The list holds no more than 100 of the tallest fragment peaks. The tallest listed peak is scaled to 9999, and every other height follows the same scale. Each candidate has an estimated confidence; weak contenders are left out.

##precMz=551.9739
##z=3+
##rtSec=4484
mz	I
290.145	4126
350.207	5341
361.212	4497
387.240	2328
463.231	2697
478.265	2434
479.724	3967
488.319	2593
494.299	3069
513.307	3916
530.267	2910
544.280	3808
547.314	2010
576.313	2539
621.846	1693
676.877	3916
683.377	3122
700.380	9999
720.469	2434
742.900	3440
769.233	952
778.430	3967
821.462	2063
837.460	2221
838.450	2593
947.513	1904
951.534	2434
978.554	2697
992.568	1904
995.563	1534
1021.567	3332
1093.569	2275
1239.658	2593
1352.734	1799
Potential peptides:
1) VAMLFAALHPEIVDK, very likely
Elemental formula: C77H124N18O20S; Bond coverage: 6 of 14; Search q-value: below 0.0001; Observed mass: 1652.900 Da; Stretches of unproven order: V1-M3, F5-A6, A7-L8, P10-I12, V13-K15
Fragment assignments: 290.15: int. FAA | 361.21: y3 | 463.23: int. AMLF | 544.28: b5-H2O | 676.88: y12²⁺ | 700.38: y6 | 837.46: y7 | 1021.57: y9 | 1239.66: y11 | 1352.73: y12

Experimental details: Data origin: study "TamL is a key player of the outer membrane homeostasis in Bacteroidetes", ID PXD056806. The sample was prepared from Flavobacterium johnsoniae. Recorded for this sample: medium: CYE medium. Digestion enzyme: trypsin. MS instrument: timsTOF Pro.